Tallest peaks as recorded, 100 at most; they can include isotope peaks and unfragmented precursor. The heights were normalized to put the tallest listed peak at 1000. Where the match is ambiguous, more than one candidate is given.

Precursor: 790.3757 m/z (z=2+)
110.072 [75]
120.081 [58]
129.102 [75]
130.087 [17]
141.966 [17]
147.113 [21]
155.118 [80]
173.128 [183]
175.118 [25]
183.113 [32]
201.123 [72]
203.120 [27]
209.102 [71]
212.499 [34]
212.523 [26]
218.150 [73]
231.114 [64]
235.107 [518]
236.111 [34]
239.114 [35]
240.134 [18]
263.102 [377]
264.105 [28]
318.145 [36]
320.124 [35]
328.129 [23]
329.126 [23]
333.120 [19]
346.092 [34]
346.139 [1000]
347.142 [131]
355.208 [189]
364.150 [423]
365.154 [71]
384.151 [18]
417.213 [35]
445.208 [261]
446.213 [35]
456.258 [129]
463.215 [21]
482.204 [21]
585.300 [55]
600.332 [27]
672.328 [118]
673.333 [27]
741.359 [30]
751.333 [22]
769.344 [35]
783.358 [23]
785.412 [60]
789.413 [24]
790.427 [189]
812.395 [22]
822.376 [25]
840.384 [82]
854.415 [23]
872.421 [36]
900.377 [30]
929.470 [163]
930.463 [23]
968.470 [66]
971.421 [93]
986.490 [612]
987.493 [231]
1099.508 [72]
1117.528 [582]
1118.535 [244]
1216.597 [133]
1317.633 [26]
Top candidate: DFTVMGGSLSETHAK
P(correct): 0.99
Modifications: none | Formula: C67H106N18O24S | Theoretical neutral mass: 1578.7348 Da | Mass error: +1.3 ppm | Share of listed intensity explained: 82% | Bonds covered: 12 of 14 | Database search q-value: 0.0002 | Precursor neutral mass: 1578.737 Da | Order not fixed by the main ion series: D1-F2, G7-S8
Fragment assignments:
imm(H)	110.072
imm(F)	120.081
y1-18	129.102
y1-17	130.087
y1	147.113
y2-17	201.123
VM-28 internal	203.120
HA internal	209.102
y2	218.150
VM internal	231.114
a2	235.107
a2 M+1	236.111
TH internal	239.114
b2	263.102
b2 M+1	264.105
MGGS internal	333.120
b3-18	346.139
b3-18 M+1	347.142
y3	355.208
b3	364.150
b3 M+1	365.154
b4-18	445.208
b4-18 M+1	446.213
y4	456.258
b4	463.215
y5	585.300
y6	672.328
y6 M+1	673.333
y7	785.412
y9	929.470
y10-18	968.470
y10	986.490
y10 M+1	987.493
y11-18	1099.508
y11	1117.528
y11 M+1	1118.535
y12	1216.597
y13	1317.633

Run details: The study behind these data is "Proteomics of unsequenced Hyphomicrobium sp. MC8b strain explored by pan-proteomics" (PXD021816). Sample origin: Hyphomicrobium sp. MC8b. Conditions of this sample: strain: MC8b; material: cells; medium: mineral minimal medium; time: exponential phase; genome: PRJEB40967. Proteolysis: trypsin. The experiment used Q Exactive HF as its mass spectrometer.